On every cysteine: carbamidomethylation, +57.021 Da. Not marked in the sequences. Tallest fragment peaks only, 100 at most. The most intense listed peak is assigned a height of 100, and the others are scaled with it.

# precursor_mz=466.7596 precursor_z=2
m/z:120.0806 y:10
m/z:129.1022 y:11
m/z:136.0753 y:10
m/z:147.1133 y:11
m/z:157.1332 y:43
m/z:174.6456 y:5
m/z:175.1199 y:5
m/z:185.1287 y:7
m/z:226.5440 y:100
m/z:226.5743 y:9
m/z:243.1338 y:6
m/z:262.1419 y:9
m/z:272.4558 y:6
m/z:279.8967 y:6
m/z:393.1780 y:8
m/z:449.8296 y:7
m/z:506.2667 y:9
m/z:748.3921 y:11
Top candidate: AIELLMDK
Assignment confidence: 99%
Could also be: -
Modifications: none
Chemical formula: C41H73N9O13S
Matched intensity: 40%
Source protein: FAD dependent oxidoreductase domain-containing protein (FOMPIDRAFT_1143829, S8EC61)
Measured neutral mass: 931.505 Da
Stretches of unproven order: A1-I2, E3-L4
Fragment matches: y1-18 129.10; y1 147.11; a2 157.13; b2 185.13; y2 262.14; y3 393.18; y4 506.27; y6 748.39

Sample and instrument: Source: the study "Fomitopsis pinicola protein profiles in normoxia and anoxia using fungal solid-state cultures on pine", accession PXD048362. Species sampled: Fomitopsis pinicola. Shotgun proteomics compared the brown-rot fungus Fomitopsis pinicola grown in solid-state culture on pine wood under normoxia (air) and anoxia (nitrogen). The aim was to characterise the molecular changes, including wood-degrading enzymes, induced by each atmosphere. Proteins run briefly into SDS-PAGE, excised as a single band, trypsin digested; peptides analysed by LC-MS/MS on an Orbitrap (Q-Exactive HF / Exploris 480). Digestion of the proteins employed trypsin. Analysis was carried out on Orbitrap Exploris 480.